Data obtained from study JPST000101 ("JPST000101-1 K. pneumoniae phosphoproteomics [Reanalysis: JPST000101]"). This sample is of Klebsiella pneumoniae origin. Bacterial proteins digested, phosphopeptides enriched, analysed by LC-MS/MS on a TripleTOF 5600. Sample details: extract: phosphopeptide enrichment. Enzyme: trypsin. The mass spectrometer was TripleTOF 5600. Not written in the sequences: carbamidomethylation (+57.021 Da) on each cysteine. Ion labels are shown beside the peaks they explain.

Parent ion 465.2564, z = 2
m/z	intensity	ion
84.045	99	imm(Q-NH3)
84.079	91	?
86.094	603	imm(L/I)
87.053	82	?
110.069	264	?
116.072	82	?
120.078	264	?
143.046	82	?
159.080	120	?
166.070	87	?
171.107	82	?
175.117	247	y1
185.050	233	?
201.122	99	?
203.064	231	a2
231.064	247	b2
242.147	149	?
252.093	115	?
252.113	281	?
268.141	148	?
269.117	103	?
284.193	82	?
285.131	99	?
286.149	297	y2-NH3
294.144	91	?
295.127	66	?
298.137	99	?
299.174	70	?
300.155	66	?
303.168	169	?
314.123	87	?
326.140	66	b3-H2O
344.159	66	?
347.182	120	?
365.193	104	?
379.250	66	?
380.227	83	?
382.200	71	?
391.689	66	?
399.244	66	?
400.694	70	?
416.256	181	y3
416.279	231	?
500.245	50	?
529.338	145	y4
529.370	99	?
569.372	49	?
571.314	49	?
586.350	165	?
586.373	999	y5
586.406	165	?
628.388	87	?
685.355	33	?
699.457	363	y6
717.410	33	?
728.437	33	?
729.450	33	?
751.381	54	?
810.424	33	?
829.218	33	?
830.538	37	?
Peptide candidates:
1) DDLGLIQR (98%)
Molecular formula: C39H68N12O14
Precursor mass error: +0.5 ppm
Explained intensity: 41%
Cleavages seen: 5 of 7
Organism: Klebsiella pneumoniae
Neutral mass: 928.498 Da